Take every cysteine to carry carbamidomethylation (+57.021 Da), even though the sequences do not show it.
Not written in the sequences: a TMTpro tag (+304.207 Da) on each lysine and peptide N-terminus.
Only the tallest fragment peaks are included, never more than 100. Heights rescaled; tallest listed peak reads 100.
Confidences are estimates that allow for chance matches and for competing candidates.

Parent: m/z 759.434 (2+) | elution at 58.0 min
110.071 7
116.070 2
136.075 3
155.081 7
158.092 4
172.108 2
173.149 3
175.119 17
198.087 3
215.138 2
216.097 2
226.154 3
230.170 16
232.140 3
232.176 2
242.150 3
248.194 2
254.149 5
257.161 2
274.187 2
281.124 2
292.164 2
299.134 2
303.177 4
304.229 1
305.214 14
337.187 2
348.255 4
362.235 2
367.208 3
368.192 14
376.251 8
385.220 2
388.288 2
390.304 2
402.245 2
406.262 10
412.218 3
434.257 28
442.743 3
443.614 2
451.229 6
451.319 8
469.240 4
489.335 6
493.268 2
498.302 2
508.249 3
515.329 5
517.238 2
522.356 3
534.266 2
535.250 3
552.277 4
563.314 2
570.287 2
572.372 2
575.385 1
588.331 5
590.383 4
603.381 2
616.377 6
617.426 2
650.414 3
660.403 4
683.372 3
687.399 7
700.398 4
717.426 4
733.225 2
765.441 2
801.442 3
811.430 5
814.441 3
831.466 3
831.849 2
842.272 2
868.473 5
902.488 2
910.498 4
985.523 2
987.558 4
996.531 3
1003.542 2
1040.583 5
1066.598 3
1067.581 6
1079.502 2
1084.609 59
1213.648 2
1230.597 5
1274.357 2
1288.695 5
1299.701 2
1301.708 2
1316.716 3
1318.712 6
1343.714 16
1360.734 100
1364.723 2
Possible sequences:
- EPGVNTTLQVR | very high, 99%
Elemental formula: C59[13C]7H113N17[15N]2O21
Cleavages seen: 10 of 10
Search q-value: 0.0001
Source protein: Calcium uptake protein 2, mitochondrial (Micu2, Q8CD10)
Assigned peaks: 158.092 y1-NH3; 175.119 y1; 254.149 int(PGV); 257.161 y2-NH3; 274.187 y2; 305.214 intact tag; 368.192 int(PGVN); 385.220 y3-NH3; 402.245 y3; 406.262 a1; 434.257 b1; 469.240 int(PGVNT); 498.302 y4-NH3; 515.329 y4; 570.287 int(PGVNTT); 588.331 b3; 616.377 y5; 687.399 b4; 700.398 y6-NH3; 717.426 y6; 801.442 b5; 814.441 y7-NH3; 831.466 y7; 902.488 b6; 985.523 b7-H2O; 987.558 y9; 1003.542 b7; 1066.598 y10-H2O; 1067.581 y10-NH3; 1084.609 y10

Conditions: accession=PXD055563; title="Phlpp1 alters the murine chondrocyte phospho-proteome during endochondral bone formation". The material is from Mus musculus. Proteolytic enzyme: trypsin. These spectra were measured on Orbitrap Fusion Lumos.